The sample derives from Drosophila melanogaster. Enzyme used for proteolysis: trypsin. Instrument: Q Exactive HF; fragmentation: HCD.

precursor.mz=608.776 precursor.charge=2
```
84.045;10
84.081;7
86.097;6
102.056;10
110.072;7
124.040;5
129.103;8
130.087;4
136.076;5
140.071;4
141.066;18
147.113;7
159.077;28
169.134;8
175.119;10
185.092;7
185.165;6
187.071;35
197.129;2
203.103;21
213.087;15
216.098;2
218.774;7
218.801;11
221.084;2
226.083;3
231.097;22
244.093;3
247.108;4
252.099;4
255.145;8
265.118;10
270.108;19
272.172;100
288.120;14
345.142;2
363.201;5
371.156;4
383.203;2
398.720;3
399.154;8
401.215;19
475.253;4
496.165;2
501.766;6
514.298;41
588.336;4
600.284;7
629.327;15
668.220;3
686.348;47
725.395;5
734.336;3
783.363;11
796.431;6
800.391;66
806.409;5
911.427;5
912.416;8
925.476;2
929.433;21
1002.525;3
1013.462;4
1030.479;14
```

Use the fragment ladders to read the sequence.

With m/z 608.776 and charge 2+, the precursor has a neutral mass of 1215.537 Da.

Here is the y series, read from the C-terminus and starting from water plus a proton (19.018):
y1 175.119: +156.101 = R
y2 272.172: +97.053 = P
y3 401.215: +129.043 = E
y4 514.298: +113.083 = L/I
y5 629.327: +115.029 = D
y6 686.348: +57.021 = G
y7 800.391: +114.043 = N
y8 929.433: +129.042 = E
y9 1030.479: +101.046 = T
Beyond the last y ion, up to the whole peptide (MH+): 186.07 = maybe W, or A + D, or E + G; order not shown

Stepping through the b ions from the N-terminus, beginning from a proton (1.007):
b(n) 187.071: +186.064 = maybe W, or A + D, or E + G; order not shown
b(n) 288.120: +101.049 = T

Putting the steps together: <186.064>TENGDLEPR. This is not a full sequence. Each L may be isoleucine.

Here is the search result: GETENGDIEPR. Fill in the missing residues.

186.064: GE, 186.064 by calculation
Total: 1215.537 Da calculated, 1215.537 Da from the precursor.

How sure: 99%
Fragment annotation: E-H2O immonium = 84.045, L/I immonium = 86.097, E immonium = 102.056, a2 = 159.077, y1 = 175.119, b2 = 187.071, int. ET-CO = 203.103, int. ET-H2O = 213.087, int. EN-CO = 216.098, int. EN-H2O = 226.083, int. ET = 231.097, int. EN = 244.093, y2-NH3 = 255.145, b3-H2O = 270.108, y2 = 272.172, b3 = 288.120, int. TEN = 345.142, y3-H2O = 383.203, b4-H2O = 399.154, y3 = 401.215, y4 = 514.298, y5 = 629.327, y6 = 686.348, y7-NH3 = 783.363, y7 = 800.391, y8-H2O = 911.427, y8 = 929.433, y9-NH3 = 1013.462, y9 = 1030.479
Likely interfering peptide: EYEAHIEQAK, 2+, precursor 609.29. Ions: y1 = 147.113, y4 = 475.253, y5 = 588.336, y6 = 725.395, y7 = 796.431, y8 = 925.476